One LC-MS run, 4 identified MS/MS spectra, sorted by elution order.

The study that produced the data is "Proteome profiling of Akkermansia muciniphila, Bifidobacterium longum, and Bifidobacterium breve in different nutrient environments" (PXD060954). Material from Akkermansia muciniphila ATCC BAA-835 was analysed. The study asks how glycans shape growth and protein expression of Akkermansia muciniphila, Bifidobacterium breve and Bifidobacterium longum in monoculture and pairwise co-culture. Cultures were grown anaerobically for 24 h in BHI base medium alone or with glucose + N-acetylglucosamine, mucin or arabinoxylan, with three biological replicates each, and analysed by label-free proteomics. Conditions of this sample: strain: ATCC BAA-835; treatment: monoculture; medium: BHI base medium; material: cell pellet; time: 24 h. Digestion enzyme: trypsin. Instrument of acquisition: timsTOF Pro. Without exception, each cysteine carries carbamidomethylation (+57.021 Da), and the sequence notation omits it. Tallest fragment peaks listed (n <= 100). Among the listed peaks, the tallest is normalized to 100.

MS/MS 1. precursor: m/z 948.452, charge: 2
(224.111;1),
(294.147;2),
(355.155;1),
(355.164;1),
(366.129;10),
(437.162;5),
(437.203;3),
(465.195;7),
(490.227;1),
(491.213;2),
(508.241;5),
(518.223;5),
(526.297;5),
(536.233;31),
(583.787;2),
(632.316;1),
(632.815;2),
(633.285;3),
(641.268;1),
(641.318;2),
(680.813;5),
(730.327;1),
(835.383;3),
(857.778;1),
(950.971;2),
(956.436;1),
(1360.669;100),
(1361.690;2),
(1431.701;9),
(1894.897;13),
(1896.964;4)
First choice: SYDVAPPPLAEDDPANPK
Confidence: probable
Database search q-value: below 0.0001
Peak labels: y13 (1360.669), b5 (536.233), b3 (366.129), y14 (1431.701), b4 (465.195), y5 (526.297), a5 (508.241), b5-H2O (518.223), a4 (437.203), b6 (633.285), y11^2 (583.787), y6 (641.318), y9 (956.436), y12^2 (632.316)

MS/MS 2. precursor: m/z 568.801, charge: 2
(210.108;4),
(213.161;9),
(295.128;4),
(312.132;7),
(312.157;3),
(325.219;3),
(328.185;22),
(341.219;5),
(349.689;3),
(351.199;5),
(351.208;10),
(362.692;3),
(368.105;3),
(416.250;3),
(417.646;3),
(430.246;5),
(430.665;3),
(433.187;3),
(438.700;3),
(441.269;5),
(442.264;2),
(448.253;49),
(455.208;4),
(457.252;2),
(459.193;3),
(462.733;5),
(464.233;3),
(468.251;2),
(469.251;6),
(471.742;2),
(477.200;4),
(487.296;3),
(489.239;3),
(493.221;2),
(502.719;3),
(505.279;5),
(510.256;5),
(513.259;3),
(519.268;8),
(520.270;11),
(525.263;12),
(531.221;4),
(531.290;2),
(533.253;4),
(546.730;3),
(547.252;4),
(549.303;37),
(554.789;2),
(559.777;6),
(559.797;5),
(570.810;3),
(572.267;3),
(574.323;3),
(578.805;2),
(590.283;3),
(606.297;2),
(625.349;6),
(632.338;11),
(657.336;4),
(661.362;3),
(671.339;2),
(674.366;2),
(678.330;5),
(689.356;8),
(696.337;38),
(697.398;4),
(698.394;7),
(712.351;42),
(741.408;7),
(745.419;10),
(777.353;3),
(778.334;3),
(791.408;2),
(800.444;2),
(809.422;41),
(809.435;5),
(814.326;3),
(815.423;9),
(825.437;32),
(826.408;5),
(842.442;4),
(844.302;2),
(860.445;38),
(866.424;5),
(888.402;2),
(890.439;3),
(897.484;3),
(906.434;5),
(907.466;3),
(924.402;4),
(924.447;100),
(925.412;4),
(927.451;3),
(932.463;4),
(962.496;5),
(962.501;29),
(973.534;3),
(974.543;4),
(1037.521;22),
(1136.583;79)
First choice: VLDLM(ox)TPFGK
Confidence: confident
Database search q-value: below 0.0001
Peak labels: y8 (924.447), y4 (448.253), y7 (809.422), y6 (696.337), y8-CH4SO (860.445), y5 (549.303), b3 (328.185), y9 (1037.521), y6-CH4SO (632.338), y7-CH4SO (745.419), b2 (213.161), b6 (689.356), y9^2 (519.268), b6-CH4SO (625.349), b4 (441.269), y6-H2O (678.330), y8-H2O (906.434), y4-H2O (430.246), prec-H2O^2 (559.797), y8^2 (462.733), y9-H2O^2 (510.256), y3 (351.199), int(DLM(ox)T) (477.200), y9-CH4SO iso1 (974.543), y9-CH4SO (973.534), int(LDLM(ox)) (489.239), y5-H2O (531.290), b6-H2O (671.339), y7-H2O (791.408)
Looks chimeric with: SSHLGWFFR [z=2] - b3 (312.132), y3 (469.251), y5 (712.351), y6 (825.437), y7 (962.496)

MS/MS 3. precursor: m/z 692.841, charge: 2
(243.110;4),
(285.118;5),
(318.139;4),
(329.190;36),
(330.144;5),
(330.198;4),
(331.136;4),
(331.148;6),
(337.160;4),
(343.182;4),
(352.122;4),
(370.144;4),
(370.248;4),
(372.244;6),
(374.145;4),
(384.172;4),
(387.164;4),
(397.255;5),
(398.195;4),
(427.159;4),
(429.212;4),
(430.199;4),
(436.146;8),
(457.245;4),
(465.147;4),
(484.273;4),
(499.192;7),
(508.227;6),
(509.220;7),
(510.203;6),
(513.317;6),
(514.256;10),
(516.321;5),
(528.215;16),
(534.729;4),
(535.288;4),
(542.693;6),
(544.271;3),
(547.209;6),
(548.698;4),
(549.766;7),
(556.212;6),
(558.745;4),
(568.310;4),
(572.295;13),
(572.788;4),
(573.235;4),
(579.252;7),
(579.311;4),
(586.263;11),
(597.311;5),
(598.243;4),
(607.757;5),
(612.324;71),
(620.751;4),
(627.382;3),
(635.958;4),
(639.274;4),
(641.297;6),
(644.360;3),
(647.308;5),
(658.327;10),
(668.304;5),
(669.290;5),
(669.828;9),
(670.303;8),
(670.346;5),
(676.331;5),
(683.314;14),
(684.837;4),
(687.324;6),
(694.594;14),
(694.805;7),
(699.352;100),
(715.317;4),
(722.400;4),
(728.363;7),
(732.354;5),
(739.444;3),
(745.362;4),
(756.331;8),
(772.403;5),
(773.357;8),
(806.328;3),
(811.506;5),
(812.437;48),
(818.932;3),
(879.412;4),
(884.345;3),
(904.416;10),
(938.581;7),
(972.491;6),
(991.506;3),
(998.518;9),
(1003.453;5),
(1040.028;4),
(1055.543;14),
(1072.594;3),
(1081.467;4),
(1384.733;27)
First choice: GNASGWLSPWPGR
Confidence: confident
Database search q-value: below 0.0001
Peak labels: y6 (699.352), y5 (612.324), y7 (812.437), y3 (329.190), y9 (1055.543), y8 (998.518), b8-NH3 (756.331), b8 (773.357), b6-NH3 (556.212), b7-H2O (668.304), b7-NH3 (669.290), b4 (330.144), a8 (745.362), b6 (573.235), b5 (387.164), b3 (243.110)

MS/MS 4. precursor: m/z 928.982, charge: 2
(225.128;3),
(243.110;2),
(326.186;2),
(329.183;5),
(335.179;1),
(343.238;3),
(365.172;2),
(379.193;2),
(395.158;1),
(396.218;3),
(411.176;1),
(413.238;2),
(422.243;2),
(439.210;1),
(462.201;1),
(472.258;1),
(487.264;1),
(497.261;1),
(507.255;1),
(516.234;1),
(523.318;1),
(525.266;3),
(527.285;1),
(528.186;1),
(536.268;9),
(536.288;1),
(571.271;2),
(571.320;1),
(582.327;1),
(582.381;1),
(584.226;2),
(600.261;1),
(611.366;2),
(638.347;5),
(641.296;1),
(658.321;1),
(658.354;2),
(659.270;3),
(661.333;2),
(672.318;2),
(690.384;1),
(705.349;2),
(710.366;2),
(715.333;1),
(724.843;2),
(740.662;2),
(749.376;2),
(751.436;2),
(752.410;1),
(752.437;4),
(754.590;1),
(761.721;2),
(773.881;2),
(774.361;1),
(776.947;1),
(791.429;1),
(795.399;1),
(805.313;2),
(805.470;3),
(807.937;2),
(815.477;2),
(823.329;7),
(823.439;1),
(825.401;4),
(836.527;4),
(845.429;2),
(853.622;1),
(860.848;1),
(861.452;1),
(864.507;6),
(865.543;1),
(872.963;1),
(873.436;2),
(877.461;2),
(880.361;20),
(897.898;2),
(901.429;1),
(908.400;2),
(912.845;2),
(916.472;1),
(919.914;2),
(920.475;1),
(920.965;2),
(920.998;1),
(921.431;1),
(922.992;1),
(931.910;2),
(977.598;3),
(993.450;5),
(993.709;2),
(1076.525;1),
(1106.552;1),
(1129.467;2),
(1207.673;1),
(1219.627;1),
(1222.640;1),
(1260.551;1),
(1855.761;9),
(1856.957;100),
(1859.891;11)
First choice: LPNAELLLIGDGDPEYK
Confidence: probable
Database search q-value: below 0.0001
Peak labels: prec (1856.957), y8 (880.361), y4 (536.268), y7 (823.329), b8 (864.507), y9 (993.450), b6 (638.347), b5 (525.266), b9 (977.598), b4 (396.218), b7 (751.436), b4-NH3 (379.193), y12-NH3^2 (658.354), prec-NH3^2 (920.475), b5-H2O (507.255), y10 (1106.552), y11 (1219.627), y3 (439.210)